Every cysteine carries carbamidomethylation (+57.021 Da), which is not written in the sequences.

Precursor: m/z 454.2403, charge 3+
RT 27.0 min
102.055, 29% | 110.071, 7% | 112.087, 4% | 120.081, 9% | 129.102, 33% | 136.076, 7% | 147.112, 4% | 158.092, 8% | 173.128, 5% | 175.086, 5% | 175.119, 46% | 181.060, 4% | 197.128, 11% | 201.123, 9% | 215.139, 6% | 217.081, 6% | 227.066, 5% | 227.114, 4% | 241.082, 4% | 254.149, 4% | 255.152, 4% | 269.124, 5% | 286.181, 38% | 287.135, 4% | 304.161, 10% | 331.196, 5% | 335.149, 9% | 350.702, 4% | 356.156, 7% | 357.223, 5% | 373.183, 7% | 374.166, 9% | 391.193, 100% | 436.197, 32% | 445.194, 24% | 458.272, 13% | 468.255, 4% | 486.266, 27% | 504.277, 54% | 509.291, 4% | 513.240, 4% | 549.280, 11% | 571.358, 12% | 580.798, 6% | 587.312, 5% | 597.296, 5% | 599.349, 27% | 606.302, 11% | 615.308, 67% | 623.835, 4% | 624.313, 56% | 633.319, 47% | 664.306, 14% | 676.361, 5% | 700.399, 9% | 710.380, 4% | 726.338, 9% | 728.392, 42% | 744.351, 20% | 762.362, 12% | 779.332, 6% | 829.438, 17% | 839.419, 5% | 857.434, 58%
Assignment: LSRELEEISER
Match probability: 99%
Monoisotopic mass: 1359.6994 Da; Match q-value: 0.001; Specificity: one end was not made by the enzyme; Order taken from the database: none
Peaks accounted for: 102.055 imm(E) | 112.087 imm(R-NH3) | 158.092 y1-NH3 | 173.128 a2 | 175.119 y1 | 201.123 b2 | 217.081 internal SE | 287.135 y2-NH3 | 304.161 y2 | 357.223 b3 | 373.183 y3-H2O | 374.166 y3-NH3 | 391.193 y3 | 458.272 a4 | 468.255 b4-H2O | 486.266 b4 | 504.277 y4 | 571.358 a5 | 580.798 y9(2+) | 599.349 b5 | 615.308 y5-H2O | 624.313 y10(2+) | 633.319 y5 | 700.399 a6 | 710.380 b6-H2O | 728.392 b6 | 744.351 y6-H2O | 762.362 y6 | 829.438 a7 | 839.419 b7-H2O | 857.434 b7

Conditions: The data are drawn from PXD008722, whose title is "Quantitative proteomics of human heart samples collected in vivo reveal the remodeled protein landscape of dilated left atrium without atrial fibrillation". Organism(s): Homo sapiens. Sample details: material: right atrium biopsy; clinical group: mitral valve regurgitation; fraction: 1. Peptides were produced with trypsin as the protease. Mass spectrometer: Q Exactive. Fragmentation method: HCD.